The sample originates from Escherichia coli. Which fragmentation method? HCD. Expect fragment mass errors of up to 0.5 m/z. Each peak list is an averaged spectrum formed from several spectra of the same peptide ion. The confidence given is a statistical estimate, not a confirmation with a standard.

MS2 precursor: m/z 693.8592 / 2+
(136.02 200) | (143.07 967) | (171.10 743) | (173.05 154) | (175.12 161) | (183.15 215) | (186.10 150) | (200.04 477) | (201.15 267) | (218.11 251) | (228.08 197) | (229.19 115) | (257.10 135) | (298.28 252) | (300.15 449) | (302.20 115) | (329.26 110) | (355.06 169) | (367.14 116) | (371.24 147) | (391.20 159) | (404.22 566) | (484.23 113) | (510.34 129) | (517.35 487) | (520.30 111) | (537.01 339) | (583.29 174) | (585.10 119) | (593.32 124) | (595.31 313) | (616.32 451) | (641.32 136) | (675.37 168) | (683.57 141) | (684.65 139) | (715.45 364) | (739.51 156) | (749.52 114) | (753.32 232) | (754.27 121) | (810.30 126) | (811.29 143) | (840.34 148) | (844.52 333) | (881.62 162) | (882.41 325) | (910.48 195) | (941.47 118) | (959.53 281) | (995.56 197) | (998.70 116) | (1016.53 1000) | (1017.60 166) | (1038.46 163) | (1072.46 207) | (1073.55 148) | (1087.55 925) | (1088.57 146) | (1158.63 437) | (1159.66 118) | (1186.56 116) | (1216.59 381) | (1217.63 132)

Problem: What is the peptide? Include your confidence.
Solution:
1) GLEAGDEVVIGEAK, probability 0.99

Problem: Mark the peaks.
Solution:
y2	218.11
y4	404.22
y5	517.35
y6	616.32
y7	715.45
y8	844.52
y9	959.53
y10	1016.53
y11	1087.55
y12	1216.59
b2	171.10
b3	300.15
b4	371.24
y9-H2O	941.47
b8-H2O	753.32
a2	143.07
b8-H2O M+1	754.27
y10 M+1	1017.60
y11 M+1	1088.57
y12 M+1	1217.63